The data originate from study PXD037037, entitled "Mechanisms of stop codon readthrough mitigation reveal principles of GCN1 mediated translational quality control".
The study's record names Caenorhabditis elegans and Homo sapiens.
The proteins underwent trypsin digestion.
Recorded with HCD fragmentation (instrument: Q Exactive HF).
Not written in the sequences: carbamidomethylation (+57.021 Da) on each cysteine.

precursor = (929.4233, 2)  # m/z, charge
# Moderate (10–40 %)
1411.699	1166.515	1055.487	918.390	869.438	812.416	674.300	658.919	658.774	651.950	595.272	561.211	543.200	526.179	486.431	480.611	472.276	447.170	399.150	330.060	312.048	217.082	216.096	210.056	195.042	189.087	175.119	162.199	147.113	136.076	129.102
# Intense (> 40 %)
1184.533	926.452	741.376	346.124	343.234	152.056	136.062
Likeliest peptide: TDETNIEEGGAPGDEPVK, probability 0.99
Theoretical neutral mass: 1856.8276 Da
Precursor mass error: +2.4 ppm
Explained intensity: 63%
Bonds covered: 13 of 17
Protein's organism: Caenorhabditis elegans
Observed mass: 1856.832 Da
Specificity: one end was not made by the enzyme
Marked peaks:
129.102 → y_1-H2O
147.113 → y_1
189.087 → a_2
216.096 → int(TN)
217.082 → b_2
343.234 → y_3
346.124 → b_3
399.150 → int(PGDE)
447.170 → b_4
472.276 → y_4
543.200 → b_5-H2O
561.211 → b_5
595.272 → int(PGDEPV)
674.300 → b_6
741.376 → y_7
812.416 → y_8
869.438 → y_9
926.452 → y_10
1055.487 → y_11
1166.515 → y_12-H2O
1184.533 → y_12